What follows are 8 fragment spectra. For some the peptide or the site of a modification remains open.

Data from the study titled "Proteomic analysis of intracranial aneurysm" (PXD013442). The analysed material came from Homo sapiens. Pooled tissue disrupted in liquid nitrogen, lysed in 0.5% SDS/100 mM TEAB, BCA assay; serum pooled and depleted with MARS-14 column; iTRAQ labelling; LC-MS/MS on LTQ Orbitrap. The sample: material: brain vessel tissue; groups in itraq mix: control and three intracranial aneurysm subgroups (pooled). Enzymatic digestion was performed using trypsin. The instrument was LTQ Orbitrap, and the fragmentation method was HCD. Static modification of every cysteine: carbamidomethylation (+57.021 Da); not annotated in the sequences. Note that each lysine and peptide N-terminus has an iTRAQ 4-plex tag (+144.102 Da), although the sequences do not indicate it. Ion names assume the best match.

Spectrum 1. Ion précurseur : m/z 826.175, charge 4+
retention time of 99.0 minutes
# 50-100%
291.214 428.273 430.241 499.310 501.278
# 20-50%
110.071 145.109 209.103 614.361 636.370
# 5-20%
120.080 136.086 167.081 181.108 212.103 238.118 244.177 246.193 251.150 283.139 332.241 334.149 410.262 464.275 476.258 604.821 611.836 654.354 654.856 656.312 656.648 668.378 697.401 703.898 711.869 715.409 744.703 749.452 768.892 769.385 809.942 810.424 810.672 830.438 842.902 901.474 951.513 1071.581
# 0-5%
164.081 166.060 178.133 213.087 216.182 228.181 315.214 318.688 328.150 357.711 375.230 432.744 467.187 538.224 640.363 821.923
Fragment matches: 110.071 is imm(H), 145.109 is whole tag, 181.108 is int. AH-CO, 209.103 is int. AH, 212.103 is int. PN, 216.182 is a1, 244.177 is b1, 251.150 is int. LH, 283.139 is int. PNA, 291.214 is y1, 315.214 is b2, 318.688 is y4(2+), 375.230 is y5(2+), 410.262 is y2-H2O, 428.273 is y2, 430.241 is b3, 432.744 is y6(2+), 467.187 is int. HVDD, 476.258 is y7(2+), 499.310 is y3, 501.278 is b4, 611.836 is y10(2+), 614.361 is b5, 636.370 is y4, 668.378 is y11(2+), 697.401 is b6-H2O, 703.898 is y12(2+), 715.409 is b6, 749.452 is y5, 768.892 is b14(2+), 951.513 is y7
Peptide candidates:
1) VADALTNAVAHVDDM[Oxidation]PNALSALSDLHAHK picked at isotope +1	probable, 90%
PTMs: oxidation on M15; Molecular formula: C136[13C]6H230N40[15N]2O46S; Share of listed intensity explained: 75%; Bond coverage: 17 of 28; Precursor neutral mass: 3300.671 Da (M+1 peak)

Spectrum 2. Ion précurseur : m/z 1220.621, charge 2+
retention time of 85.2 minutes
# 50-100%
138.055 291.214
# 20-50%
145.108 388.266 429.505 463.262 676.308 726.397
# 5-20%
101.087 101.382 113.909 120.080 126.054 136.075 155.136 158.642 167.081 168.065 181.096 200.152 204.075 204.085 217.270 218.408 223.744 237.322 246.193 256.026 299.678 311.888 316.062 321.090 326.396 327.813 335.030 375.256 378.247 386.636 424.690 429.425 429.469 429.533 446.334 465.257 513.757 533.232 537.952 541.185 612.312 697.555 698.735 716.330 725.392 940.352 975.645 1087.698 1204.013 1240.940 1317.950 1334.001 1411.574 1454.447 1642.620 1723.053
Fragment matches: -
Peptide candidates: no peptide assigned
Precursor neutral mass: 2439.227 Da

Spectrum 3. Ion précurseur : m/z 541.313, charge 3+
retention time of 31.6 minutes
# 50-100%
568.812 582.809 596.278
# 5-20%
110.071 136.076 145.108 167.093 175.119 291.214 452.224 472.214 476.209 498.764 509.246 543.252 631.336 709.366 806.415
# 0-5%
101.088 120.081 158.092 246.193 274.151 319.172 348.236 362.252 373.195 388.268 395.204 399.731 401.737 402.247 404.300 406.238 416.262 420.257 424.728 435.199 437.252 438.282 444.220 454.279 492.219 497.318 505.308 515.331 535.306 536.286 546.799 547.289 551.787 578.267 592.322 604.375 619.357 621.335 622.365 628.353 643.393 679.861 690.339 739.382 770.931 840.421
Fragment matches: 110.071 is imm(H), 145.108 is whole tag, 158.092 is y1-NH3, 175.119 is y1, 416.262 is y4, 420.257 is y8-H2O(2+), 424.728 is b7-H2O(2+), 515.331 is y5, 535.306 is precursor-H2O(3+), 628.353 is b5, 643.393 is y6
Peptide candidates:
1) VQAQGHTLQVAGLR	favoured, 70%
Precursor neutral mass: 1620.917 Da

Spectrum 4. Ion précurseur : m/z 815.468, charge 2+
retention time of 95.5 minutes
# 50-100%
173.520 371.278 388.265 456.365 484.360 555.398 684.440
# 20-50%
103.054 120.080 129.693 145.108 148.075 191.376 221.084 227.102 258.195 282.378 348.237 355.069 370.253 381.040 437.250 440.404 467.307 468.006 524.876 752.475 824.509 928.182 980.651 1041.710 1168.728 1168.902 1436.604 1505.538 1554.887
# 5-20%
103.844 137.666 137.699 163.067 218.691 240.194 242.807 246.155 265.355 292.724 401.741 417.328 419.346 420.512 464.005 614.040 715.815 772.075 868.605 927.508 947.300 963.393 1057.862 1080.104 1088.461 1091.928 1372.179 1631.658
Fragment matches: -
Peptide candidates: unassigned
Precursor neutral mass: 1628.921 Da

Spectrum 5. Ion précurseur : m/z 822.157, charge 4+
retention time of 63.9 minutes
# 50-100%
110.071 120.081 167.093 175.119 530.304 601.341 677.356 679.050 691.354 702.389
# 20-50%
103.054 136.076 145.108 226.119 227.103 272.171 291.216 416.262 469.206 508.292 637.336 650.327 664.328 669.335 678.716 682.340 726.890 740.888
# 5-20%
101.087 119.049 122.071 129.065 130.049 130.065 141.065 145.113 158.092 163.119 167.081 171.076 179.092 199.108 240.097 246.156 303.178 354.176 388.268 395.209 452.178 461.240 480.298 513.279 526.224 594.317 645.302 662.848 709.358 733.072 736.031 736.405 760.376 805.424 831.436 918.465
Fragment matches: -
Peptide candidates: unknown
Precursor neutral mass: 3284.599 Da

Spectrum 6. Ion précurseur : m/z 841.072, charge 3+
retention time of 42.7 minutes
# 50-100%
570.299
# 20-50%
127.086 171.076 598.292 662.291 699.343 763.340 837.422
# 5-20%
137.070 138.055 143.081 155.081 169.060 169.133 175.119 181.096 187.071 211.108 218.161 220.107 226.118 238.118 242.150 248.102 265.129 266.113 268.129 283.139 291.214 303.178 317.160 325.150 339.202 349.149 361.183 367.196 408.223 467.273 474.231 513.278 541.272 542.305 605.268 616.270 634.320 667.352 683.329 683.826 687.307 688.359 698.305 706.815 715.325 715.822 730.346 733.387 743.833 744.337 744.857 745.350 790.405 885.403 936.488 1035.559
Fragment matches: -
Peptide candidates: unknown
Precursor neutral mass: 2520.194 Da

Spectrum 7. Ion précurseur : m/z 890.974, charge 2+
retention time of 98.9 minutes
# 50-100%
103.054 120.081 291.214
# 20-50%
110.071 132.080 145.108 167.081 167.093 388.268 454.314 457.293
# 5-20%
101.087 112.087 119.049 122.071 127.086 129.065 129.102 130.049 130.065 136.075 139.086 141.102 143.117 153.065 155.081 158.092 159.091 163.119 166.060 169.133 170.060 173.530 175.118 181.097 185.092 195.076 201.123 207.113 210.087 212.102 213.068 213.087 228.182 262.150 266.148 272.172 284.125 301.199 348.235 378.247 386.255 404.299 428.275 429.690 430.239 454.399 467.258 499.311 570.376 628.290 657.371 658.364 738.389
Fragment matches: -
Peptide candidates: none found
Precursor neutral mass: 1779.933 Da

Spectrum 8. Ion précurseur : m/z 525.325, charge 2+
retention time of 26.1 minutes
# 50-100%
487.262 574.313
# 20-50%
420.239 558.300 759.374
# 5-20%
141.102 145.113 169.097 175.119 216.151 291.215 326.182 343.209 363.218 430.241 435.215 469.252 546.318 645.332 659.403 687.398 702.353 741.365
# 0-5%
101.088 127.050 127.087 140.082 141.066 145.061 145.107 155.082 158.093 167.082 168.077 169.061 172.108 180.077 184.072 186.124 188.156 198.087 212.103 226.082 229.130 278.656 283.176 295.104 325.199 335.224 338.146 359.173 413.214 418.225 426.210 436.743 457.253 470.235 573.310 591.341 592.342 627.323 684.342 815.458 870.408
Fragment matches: -
Peptide candidates: unknown
Precursor neutral mass: 1048.635 Da